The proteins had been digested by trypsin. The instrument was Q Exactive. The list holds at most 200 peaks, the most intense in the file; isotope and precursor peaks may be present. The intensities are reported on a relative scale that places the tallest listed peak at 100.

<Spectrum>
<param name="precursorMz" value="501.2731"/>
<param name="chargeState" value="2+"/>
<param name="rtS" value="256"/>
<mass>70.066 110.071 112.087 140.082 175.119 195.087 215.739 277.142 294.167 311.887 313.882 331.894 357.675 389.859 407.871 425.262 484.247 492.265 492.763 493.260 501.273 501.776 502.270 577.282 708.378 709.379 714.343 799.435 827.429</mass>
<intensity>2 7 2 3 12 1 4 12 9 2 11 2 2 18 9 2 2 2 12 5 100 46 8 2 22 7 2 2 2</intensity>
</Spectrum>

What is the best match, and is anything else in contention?
HRPGEHIR (near certain)

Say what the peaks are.
175.119,y1
425.262,y3
708.378,y6
294.167,b2
577.282,b5
714.343,b6
357.675,b6++
827.429,b7
277.142,b2-NH3
799.435,a7
492.265,parent-H2O++
492.763,parent-NH3++
501.273,parent++
70.066,imm(P)
110.071,imm(H)
112.087,imm(R-NH3)
493.260,parent-NH3++ 13C
501.776,parent++ 13C
709.379,y6 13C

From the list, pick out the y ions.
y1, y3 and y6.